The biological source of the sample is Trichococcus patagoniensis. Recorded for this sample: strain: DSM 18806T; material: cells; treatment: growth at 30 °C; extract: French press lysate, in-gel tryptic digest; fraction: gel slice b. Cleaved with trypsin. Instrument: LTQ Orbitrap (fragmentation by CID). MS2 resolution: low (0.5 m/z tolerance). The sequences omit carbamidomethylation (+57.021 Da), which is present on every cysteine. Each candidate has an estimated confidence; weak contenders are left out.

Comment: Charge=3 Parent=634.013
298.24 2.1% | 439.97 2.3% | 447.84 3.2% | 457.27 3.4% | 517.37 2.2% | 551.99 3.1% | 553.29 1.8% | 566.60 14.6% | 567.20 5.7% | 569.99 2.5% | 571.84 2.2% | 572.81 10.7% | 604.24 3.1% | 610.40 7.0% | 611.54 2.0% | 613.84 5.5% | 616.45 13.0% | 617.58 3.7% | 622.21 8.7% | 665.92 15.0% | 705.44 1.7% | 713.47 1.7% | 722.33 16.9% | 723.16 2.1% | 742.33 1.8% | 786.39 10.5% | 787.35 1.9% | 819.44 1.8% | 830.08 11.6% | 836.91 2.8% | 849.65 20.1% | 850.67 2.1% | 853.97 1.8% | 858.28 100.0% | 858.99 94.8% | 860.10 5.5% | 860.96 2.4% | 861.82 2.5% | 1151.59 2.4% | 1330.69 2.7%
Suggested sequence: AIGSQLTCIFVDHGLLR (good, 90%)
Elemental formula: C84H138N24O24S; Calculated monoisotopic mass: 1899.0037 Da; Matched intensity: 50%; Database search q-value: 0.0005; From protein: GMP synthase [glutamine-hydrolyzing] (guaA, A0A2T5IMV0); Residues: 245-261; Protein's organism: Trichococcus patagoniensis; Neutral mass: 1899.017 Da; Residues the ladder does not order: T7-D12, H13-R17
Ion assignments:
298.24 2.1% <y5^2> | 439.97 2.3% <none> | 447.84 3.2% <none> | 457.27 3.4% <b5> | 517.37 2.2% <none> | 551.99 3.1% <none> | 553.29 1.8% <none> | 566.60 14.6% <none> | 567.20 5.7% <none> | 569.99 2.5% <none> | 571.84 2.2% <none> | 572.81 10.7% <y15^3> | 604.24 3.1% <none> | 610.40 7.0% <y16^3> | 611.54 2.0% <none> | 613.84 5.5% <none> | 616.45 13.0% <none> | 617.58 3.7% <none> | 622.21 8.7% <none> | 665.92 15.0% <y11^2> | 705.44 1.7% <none> | 713.47 1.7% <none> | 722.33 16.9% <y12^2 or b13^2> | 723.16 2.1% <none> | 742.33 1.8% <none> | 786.39 10.5% <y13^2> | 787.35 1.9% <none> | 819.44 1.8% <none> | 830.08 11.6% <y14^2> | 836.91 2.8% <none> | 849.65 20.1% <y15-H2O^2> | 850.67 2.1% <none> | 853.97 1.8% <none> | 858.28 100.0% <y15^2> | 858.99 94.8% <none> | 860.10 5.5% <none> | 860.96 2.4% <none> | 861.82 2.5% <none> | 1151.59 2.4% <none> | 1330.69 2.7% <y11>